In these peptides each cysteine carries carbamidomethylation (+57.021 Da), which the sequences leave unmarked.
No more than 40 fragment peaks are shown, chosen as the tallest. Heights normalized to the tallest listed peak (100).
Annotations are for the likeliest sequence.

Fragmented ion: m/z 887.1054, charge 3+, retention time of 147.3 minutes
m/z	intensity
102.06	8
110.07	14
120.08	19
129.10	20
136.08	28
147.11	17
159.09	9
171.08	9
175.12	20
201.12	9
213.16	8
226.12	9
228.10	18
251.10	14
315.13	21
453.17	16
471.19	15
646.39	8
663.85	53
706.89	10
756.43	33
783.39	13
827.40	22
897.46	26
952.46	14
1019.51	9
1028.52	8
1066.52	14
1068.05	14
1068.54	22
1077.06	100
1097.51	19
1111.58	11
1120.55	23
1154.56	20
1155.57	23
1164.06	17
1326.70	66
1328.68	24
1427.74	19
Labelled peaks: 175.12 (y1), 646.39 (y6), 1019.51 (y10), 1326.70 (y13), 663.85 (y13²⁺), 1427.74 (y14), 897.46 (y18²⁺), 1028.52 (y20²⁺), 1077.06 (y21²⁺), 1120.55 (y22²⁺), 1164.06 (b24²⁺), 1068.05 (y21-H2O²⁺), 1068.54 (y21-NH3²⁺), 1111.58 (y22-H2O²⁺), 228.10 (b3-H2O), 315.13 (b4-H2O), 1155.57 (b24-NH3²⁺), 201.12 (internal SI), 110.07 (immonium H), 136.08 (immonium Y)
Candidate peptides:
* GSTSSSPYVAASHTPPINGSDSILGTR (good, 90%)
Mods: none
Chemical formula: C112H179N33O42
Precursor mass error: +2.2 ppm
Matched intensity: 62%
From protein: Transcription factor 12 (TCF12, Q99081)
Residues: 300-326
Organism: Homo sapiens
Neutral mass: 2658.294 Da

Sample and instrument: Source species: Homo sapiens. Digest: trypsin. Ion dissociation was performed by HCD.